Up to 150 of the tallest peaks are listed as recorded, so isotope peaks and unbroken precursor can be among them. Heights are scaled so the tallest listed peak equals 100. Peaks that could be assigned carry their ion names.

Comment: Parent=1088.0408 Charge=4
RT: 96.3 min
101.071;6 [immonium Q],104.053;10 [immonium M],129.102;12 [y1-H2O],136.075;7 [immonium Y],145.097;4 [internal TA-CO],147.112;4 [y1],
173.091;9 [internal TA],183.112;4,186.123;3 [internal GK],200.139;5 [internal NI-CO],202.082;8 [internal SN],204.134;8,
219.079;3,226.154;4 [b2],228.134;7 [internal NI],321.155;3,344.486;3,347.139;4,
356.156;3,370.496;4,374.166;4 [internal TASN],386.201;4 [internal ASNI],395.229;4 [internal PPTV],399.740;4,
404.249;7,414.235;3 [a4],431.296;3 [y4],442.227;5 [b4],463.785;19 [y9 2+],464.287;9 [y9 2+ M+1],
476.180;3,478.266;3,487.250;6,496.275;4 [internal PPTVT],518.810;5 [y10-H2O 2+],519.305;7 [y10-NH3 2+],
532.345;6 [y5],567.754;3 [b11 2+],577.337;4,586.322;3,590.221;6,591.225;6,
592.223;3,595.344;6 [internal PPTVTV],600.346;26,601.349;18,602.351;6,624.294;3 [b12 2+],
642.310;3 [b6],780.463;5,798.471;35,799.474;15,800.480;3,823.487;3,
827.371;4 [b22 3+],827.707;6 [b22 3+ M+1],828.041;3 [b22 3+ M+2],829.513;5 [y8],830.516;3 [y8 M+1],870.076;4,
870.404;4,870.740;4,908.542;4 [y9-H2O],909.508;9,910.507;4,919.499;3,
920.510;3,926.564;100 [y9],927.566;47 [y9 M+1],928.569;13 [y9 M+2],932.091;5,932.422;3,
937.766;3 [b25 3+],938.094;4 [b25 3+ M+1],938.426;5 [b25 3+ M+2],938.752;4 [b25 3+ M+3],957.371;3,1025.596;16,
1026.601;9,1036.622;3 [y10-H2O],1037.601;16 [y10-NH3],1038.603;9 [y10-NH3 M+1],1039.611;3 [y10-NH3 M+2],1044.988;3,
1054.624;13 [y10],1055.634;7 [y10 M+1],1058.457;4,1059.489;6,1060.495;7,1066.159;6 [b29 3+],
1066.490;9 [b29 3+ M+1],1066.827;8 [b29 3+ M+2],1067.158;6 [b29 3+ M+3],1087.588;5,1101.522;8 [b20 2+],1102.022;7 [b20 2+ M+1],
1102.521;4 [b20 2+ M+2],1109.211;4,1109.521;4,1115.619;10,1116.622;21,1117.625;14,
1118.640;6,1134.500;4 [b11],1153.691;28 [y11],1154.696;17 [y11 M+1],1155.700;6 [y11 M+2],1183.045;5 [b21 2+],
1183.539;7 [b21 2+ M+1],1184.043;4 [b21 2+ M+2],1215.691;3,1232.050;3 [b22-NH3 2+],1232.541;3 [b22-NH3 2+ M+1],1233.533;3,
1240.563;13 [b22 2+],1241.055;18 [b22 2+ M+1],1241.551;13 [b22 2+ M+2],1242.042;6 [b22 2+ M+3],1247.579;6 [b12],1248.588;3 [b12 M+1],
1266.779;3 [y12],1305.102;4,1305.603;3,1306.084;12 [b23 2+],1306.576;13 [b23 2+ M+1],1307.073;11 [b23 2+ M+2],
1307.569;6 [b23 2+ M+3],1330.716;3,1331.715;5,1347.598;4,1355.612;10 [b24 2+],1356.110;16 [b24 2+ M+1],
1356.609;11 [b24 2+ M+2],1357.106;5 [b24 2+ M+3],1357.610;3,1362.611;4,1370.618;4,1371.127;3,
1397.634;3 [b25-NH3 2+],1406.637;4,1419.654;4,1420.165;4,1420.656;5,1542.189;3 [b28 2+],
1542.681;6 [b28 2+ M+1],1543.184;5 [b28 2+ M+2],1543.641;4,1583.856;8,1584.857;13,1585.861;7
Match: KPTDAESYGNAIYIANHQNNYDMVTASNIVQPPTVTVGKK (90%)
PTMs: none
Theoretical neutral mass: 4348.1434 Da
Explained intensity: 62%
Bonds covered: 19 of 39
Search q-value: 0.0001
Protein match: 1-acyl-sn-glycerol-3-phosphate acyltransferase (plsC, P26647)
Order taken from the database: K1-P2, T3-D4, A5-E6, S7-A11, Y13-N20, A26-N28, P33-V35, V37-K39
Likely interfering peptide: M[+15.9949]AQENPGVDVPVYGVPINTR (2+), giving b2 at 219.079, b3 at 347.139, b4 at 476.180, b5 at 590.221, y5 at 600.346, y8 at 919.499, y10 at 1115.619

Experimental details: Experimental condition: material: cell-free expression reaction (PURE system); time: 16 h at 37 °C; extract: tryptic digest. The enzyme used for digestion was trypsin. For these measurements the instrument was Q Exactive.